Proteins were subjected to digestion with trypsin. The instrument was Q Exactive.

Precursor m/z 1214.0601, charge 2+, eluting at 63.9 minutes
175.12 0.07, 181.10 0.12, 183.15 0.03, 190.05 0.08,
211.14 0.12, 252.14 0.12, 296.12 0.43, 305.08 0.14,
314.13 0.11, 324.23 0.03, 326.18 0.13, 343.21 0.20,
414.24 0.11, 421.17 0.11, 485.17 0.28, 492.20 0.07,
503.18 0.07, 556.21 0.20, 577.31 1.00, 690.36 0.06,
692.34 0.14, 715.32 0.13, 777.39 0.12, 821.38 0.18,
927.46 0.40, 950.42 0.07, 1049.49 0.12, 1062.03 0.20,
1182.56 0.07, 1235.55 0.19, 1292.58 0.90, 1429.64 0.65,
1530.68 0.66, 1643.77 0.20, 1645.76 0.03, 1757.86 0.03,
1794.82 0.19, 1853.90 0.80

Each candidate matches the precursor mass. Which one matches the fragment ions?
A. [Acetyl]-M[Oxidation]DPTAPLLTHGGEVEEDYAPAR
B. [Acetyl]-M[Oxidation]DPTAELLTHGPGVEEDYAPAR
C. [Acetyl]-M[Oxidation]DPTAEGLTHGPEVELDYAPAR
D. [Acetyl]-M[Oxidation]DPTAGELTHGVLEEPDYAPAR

A fits best. Matched b and y fragment ions: 20 for A, 14 for B, 11 for C and 11 for D.

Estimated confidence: 0.99
Peak labels: 175.12 y1, 183.15 int(PL-CO), 190.05 b1, 211.14 int(PL), 296.12 int(DPT-H2O), 305.08 b2, 314.13 int(DPT), 324.23 int(PLL), 326.18 y3-NH3, 343.21 y3, 414.24 y4, 485.17 b4-H2O, 503.18 b4, 556.21 b5-H2O, 577.31 y5, 692.34 y6, 715.32 y13 2+, 821.38 y7, 927.46 y17 2+, 950.42 y8, 1049.49 y9, 1062.03 y20 2+, 1235.55 y11, 1292.58 y12, 1429.64 y13, 1530.68 y14, 1643.77 y15, 1853.90 y17